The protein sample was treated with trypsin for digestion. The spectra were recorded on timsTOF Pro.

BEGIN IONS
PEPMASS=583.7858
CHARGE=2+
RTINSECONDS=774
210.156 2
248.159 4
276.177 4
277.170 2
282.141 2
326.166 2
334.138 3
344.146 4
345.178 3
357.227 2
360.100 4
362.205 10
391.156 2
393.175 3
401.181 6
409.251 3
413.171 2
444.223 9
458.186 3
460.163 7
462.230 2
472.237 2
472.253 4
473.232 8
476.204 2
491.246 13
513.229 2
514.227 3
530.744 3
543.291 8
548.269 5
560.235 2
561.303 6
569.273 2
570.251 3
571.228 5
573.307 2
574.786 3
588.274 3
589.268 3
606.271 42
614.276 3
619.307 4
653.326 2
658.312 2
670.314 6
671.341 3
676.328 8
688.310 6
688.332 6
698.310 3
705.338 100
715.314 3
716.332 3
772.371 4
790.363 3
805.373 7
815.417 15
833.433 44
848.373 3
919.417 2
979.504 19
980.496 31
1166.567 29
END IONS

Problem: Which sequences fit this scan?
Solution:
  ADFKVDENTK [0.99]

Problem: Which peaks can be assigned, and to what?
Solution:
248.159 → y2
362.205 → y3
491.246 → y4
606.271 → y5
705.338 → y6
833.433 → y7
980.496 → y8
548.269 → y9^2
334.138 → b3
462.230 → b4
561.303 → b5
676.328 → b6
805.373 → b7
919.417 → b8
345.178 → y3-NH3
473.232 → y4-H2O
688.310 → y6-NH3
815.417 → y7-H2O
444.223 → b4-H2O
543.291 → b5-H2O
658.312 → b6-H2O
574.786 → p-H2O^2
1166.567 → p
344.146 → internal VDE
458.186 → internal VDEN
460.163 → internal DENT
472.237 → internal KVDE